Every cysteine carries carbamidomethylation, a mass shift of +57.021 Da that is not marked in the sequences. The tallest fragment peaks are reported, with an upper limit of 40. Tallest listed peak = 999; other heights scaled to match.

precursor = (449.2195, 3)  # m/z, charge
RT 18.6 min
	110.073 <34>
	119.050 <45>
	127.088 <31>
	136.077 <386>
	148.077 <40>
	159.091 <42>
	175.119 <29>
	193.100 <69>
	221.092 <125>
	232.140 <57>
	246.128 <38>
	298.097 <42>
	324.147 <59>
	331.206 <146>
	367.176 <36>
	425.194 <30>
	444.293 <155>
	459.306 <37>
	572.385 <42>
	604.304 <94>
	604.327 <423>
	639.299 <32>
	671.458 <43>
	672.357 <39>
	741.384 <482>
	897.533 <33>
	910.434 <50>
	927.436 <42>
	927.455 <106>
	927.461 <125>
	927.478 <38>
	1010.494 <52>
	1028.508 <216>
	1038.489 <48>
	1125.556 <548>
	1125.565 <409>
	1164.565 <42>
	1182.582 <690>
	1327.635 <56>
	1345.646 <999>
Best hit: YGPTWHCIVGR
P(correct): 99%
Competing matches: none close
Formula: C61H88N18O15S
Calculated monoisotopic mass: 1344.6397 Da
Explained intensity: 78%
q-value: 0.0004
Observed mass: 1344.637 Da
Peak identities:
  110.073 immonium H
  136.077 immonium Y
  159.091 immonium W
  175.119 y1
  193.100 a2
  221.092 b2
  232.140 y2
  298.097 internal-HC
  324.147 internal-WH
  331.206 y3
  425.194 internal-TWH
  444.293 y4
  604.327 y5
  741.384 y6
  910.434 y7-NH3
  927.461 y7
  1010.494 y8-H2O
  1028.508 y8
  1125.565 y9
  1164.565 y10-H2O
  1182.582 y10
  1345.646 precursor

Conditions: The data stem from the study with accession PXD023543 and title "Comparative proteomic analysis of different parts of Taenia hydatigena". Derived from Taenia hydatigena. The enzyme used for digestion was trypsin. Acquired on TripleTOF 5600.